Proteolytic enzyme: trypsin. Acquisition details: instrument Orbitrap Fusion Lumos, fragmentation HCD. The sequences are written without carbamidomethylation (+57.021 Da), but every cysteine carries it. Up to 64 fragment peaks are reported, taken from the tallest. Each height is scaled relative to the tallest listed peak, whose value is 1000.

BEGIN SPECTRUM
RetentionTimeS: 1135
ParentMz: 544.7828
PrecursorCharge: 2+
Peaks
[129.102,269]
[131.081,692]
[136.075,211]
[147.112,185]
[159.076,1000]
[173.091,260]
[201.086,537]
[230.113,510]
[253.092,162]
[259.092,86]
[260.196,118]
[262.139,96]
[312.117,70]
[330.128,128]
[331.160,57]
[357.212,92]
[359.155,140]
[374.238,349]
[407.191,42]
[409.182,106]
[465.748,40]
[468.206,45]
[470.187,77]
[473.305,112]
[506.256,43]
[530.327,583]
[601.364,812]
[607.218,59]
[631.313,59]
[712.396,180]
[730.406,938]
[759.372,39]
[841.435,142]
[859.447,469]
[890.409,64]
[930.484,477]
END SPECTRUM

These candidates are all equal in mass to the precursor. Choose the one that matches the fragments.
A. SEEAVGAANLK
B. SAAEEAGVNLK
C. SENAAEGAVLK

Chosen: B (SAAEEAGVNLK). Matched b and y ions: 3 for A, 13 for B and 2 for C.

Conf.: near certain
Peaks accounted for: 129.102 y1-H2O | 131.081 a2 | 147.112 y1 | 159.076 b2 | 173.091 int. AE-CO | 201.086 int. AE | 230.113 b3 | 259.092 int. EE | 260.196 y2 | 312.117 int. AEE-H2O | 330.128 int. AEE | 331.160 a4 | 357.212 y3-NH3 | 359.155 b4 | 374.238 y3 | 465.748 y9++ | 470.187 b5-H2O | 473.305 y4 | 530.327 y5 | 601.364 y6 | 712.396 y7-H2O | 730.406 y7 | 841.435 y8-H2O | 859.447 y8 | 930.484 y9